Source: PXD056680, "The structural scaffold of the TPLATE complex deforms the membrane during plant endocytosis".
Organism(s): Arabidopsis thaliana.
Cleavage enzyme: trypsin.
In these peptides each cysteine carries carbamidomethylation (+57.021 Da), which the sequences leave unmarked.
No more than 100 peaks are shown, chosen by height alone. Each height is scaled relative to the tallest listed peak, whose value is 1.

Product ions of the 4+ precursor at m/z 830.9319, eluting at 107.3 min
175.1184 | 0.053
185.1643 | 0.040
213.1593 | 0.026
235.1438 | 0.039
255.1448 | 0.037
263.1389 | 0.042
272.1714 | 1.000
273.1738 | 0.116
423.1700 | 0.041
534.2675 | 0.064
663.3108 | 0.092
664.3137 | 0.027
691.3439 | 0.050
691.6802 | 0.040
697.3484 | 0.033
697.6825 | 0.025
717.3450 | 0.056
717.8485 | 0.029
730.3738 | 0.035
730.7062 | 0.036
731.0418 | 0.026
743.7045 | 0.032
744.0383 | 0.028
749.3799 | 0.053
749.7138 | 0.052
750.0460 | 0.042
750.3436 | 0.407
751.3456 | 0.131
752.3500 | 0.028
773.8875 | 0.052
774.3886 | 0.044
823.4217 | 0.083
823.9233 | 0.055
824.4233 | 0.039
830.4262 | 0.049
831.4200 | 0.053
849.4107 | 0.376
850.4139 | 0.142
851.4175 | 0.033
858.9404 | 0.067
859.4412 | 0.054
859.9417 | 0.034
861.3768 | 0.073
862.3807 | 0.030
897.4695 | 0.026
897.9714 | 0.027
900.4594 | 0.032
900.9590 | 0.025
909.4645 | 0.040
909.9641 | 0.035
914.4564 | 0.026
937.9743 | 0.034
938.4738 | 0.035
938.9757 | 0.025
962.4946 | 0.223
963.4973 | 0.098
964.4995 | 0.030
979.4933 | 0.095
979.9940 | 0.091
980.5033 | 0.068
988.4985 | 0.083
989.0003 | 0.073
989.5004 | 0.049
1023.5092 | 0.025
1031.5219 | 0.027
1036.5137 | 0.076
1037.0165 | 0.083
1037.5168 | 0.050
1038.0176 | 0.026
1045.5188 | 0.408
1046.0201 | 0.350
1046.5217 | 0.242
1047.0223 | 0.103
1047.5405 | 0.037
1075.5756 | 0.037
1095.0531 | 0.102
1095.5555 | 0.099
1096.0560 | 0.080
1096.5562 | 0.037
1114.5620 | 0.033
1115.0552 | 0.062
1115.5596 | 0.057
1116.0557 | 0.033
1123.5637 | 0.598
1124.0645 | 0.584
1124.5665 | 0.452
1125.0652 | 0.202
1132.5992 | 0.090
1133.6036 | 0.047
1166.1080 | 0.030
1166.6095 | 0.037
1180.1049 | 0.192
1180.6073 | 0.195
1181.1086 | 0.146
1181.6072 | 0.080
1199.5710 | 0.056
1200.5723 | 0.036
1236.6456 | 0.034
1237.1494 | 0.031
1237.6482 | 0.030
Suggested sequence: VYCMVAHPLQPHLVATGTNVGIIVSEFDPR 99%
Modifications: only the fixed ones
Chemical formula: C149H234N40O42S2
Calculated monoisotopic mass: 3319.6846 Da
Intensity explained: 95%
Bonds covered: 21 of 29
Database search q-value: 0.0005
Explained peaks: y1 at 175.1184, y2 at 272.1714, y4 at 534.2675, y5 at 663.3108, y6 at 750.3436, y7 at 849.4107, y8 at 962.4946, y9 at 1075.5756, y10 at 1132.5992, b2 at 263.1389, b3 at 423.1700, b7 at 861.3768, b10 at 1199.5710, b12++ at 717.3450, b13++ at 773.8875, b14++ at 823.4217, b15++ at 858.9404, b16++ at 909.4645, b17++ at 937.9743, b18++ at 988.4985, b19++ at 1045.5188, b19+++ at 697.3484, b20++ at 1095.0531, b20+++ at 730.3738, b21++ at 1123.5637, b21+++ at 749.3799, b22++ at 1180.1049, b23++ at 1236.6456, y2-NH3 at 255.1448, b16-H2O++ at 900.4594, b18-H2O++ at 979.4933, b19-H2O++ at 1036.5137, b21-H2O++ at 1114.5620, b21-NH3++ at 1115.0552, a2 at 235.1438, int LV-CO at 185.1643, int LV at 213.1593, y2 iso1 at 273.1738, y5 iso1 at 664.3137, b19+++ iso1 at 697.6825, b12++ iso1 at 717.8485, b20+++ iso1 at 730.7062, b20+++ iso2 at 731.0418, b21+++ iso1 at 749.7138, b21+++ iso2 at 750.0460, y6 iso1 at 751.3456, y6 iso2 at 752.3500, b13++ iso1 at 774.3886, b14++ iso1 at 823.9233, b14++ iso2 at 824.4233, y7 iso1 at 850.4139, y7 iso2 at 851.4175, b15++ iso1 at 859.4412, b15++ iso2 at 859.9417, b7 iso1 at 862.3807, b16-H2O++ iso1 at 900.9590, b16++ iso1 at 909.9641, b17++ iso1 at 938.4738, b17++ iso2 at 938.9757, y8 iso1 at 963.4973, y8 iso2 at 964.4995, b18-H2O++ iso1 at 979.9940, b18-H2O++ iso2 at 980.5033, b18++ iso1 at 989.0003, b18++ iso2 at 989.5004, b19-H2O++ iso1 at 1037.0165, b19-H2O++ iso2 at 1037.5168, b19-H2O++ iso3 at 1038.0176, b19++ iso1 at 1046.0201, b19++ iso2 at 1046.5217, b19++ iso3 at 1047.0223, b20++ iso1 at 1095.5555, b20++ iso2 at 1096.0560, b20++ iso3 at 1096.5562, b21-NH3++ iso1 at 1115.5596, b21-NH3++ iso2 at 1116.0557, b21++ iso1 at 1124.0645, b21++ iso2 at 1124.5665, b21++ iso3 at 1125.0652, y10 iso1 at 1133.6036, b22++ iso1 at 1180.6073, b22++ iso2 at 1181.1086, b22++ iso3 at 1181.6072, b10 iso1 at 1200.5723, b23++ iso1 at 1237.1494, b23++ iso2 at 1237.6482